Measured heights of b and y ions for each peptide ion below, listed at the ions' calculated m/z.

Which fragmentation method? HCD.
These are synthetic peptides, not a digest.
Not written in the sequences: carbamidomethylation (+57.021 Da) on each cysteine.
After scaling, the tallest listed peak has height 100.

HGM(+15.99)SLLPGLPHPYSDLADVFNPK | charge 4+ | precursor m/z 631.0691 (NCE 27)
244.166; 19 (y2)
271.623; 22 (b5^2)
302.676; 3 (y5^2)
328.165; 5 (b6^2)
358.208; 6 (y3)
360.190; 2 (y6^2)
429.155; 14 (b4)
461.744; 2 (b9^2)
505.277; 37 (y4)
542.239; 52 (b5)
604.345; 17 (y5)
622.984; 34 (y17^3)
627.327; 3 (b12^2)
655.323; 46 (b6)
683.338; 8 (y12^2)
719.372; 42 (y6)
790.409; 18 (y7)
800.394; 11 (y14^2)
809.397; 4 (b8)
809.888; 52 (b15^2)
866.430; 35 (b16^2)
885.446; 11 (y16^2)
901.948; 7 (b17^2)
933.973; 100 (y17^2)
959.462; 21 (b18^2)
990.515; 3 (y18^2)
1018.520; 2 (y9)
1105.552; 4 (y10)
1156.593; 2 (b11)
1365.668; 8 (y12)

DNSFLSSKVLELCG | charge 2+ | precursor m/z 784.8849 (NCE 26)
230.077; 19 (b2)
236.070; 100 (y2)
317.109; 16 (b3)
349.154; 30 (y3)
464.178; 10 (b4)
577.262; 14 (b5)
591.281; 5 (y5)
610.812; 12 (b11^2)
667.354; 5 (b12^2)
747.369; 6 (b13^2)
818.444; 8 (y7)
905.476; 11 (y8)
978.489; 9 (b9)
992.508; 32 (y9)
1105.592; 21 (y10)
1220.616; 24 (b11)
1333.700; 16 (b12)

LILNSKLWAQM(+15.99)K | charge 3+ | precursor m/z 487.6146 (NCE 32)
147.113; 13 (y1)
227.175; 59 (b2)
294.148; 27 (y2)
340.165; 1 (y5^2)
340.259; 2 (b3)
396.707; 1 (y6^2)
422.207; 8 (y3)
454.302; 1 (b4)
460.755; 9 (y7^2)
493.244; 36 (y4)
504.271; 22 (y8^2)
541.334; 1 (b5)
561.292; 40 (y9^2)
617.834; 100 (y10^2)
669.429; 3 (b6)
674.376; 17 (y11^2)
679.323; 43 (y5)
782.513; 1 (b7)
792.407; 35 (y6)
920.502; 8 (y7)
1007.534; 14 (y8)
1121.577; 6 (y9)

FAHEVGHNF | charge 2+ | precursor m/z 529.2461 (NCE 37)
166.086; 76 (y1)
219.113; 19 (b2)
280.129; 37 (y2)
356.172; 100 (b3)
389.685; 71 (b7^2)
417.188; 32 (y3)
420.193; 53 (y7^2)
455.712; 40 (y8^2)
474.210; 29 (y4)
485.214; 52 (b4)
573.278; 25 (y5)
584.283; 37 (b5)
641.304; 64 (b6)
702.321; 37 (y6)